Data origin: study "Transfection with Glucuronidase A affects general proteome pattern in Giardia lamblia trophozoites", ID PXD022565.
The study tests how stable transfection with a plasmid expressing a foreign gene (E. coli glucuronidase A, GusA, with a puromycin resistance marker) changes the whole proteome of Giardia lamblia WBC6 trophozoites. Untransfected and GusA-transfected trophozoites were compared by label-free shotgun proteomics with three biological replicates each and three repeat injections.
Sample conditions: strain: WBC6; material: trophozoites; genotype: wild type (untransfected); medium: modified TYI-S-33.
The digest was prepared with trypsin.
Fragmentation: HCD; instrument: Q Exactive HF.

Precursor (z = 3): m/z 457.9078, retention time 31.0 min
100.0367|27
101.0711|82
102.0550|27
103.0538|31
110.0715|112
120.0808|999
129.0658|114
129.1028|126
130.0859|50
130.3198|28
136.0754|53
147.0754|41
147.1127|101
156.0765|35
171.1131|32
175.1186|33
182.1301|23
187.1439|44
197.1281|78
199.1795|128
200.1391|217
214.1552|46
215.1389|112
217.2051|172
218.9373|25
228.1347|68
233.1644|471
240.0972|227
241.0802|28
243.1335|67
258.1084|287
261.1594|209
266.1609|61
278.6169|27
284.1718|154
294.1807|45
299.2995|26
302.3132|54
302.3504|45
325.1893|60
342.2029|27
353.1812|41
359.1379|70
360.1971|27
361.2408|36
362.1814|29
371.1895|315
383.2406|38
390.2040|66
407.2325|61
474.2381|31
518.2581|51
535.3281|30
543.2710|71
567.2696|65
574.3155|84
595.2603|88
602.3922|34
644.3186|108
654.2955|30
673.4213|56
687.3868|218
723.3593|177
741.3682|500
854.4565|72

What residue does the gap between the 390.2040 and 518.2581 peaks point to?
The gap is 128.0541, which matches glutamine (Q), residue mass 128.0586.

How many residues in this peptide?
11 residues long.

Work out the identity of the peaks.
immonium F at 120.0808, y6 at 741.3682, a2 at 233.1644, y6^2 at 371.1895, internal EQ at 258.1084, internal EQ-H2O at 240.0972, b2 at 261.1594, y6-H2O at 723.3593, y2 at 284.1718, y1-H2O at 129.1028, immonium H at 110.0715, internal LE-CO at 215.1389, y5 at 644.3186, y1 at 147.1127, immonium Q at 101.0711, y7 at 854.4565, y4 at 543.2710, internal PTC[+57.0215] at 359.1379, internal LE at 243.1335, b3 at 390.2040, y2-H2O at 266.1609, b4 at 518.2581, y1-NH3 at 130.0859, y3 at 383.2406, y6-H2O^2 at 362.1814, immonium E at 102.0550

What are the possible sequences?
FLEQIPTC[+57.0215]VHK
Estimated confidence: 0.99
Not ruled out: none found